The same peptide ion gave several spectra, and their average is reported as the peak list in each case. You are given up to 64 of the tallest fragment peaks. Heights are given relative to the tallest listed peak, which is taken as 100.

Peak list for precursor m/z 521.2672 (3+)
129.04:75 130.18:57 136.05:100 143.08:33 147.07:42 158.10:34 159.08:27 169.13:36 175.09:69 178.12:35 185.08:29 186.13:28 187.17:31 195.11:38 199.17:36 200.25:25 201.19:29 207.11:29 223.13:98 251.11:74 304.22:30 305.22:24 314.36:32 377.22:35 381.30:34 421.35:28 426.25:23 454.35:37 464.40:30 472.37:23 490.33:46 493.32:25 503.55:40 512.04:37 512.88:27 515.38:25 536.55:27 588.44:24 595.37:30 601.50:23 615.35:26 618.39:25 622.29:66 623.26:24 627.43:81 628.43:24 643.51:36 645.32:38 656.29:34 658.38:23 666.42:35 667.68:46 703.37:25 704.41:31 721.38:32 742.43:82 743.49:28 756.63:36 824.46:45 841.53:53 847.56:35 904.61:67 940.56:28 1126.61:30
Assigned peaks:
y1+	175.09
y2+	377.22
y3+	490.33
y4+	627.43
y5+	742.43
y6+	841.53
y6++	421.35
y7+	940.56
y9+	1126.61
y11++	656.29
b2+	251.11
b5+	493.32
b6+	622.29
b7+	721.38
y3-H2O+	472.37
b7-H2O+	703.37
a2+	223.13
y7+++ or y4++	314.36
precursor-H2O+++	515.38
b6+ isotope	623.26
y4+ isotope	628.43
y5+ isotope	743.49
What it could be:
#1 HIGQGEVVDHLW(ox)R	confident
PTMs: oxidation on W12
Calculated monoisotopic mass: 1560.7797 Da
Cleavages seen: 10 of 12
Residues whose order the peaks leave open: H1-I2, G3-Q4

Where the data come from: organism=Zea mays. Fragmentation type: HCD. Fragments were measured at unit resolution, so match them within 0.5 m/z.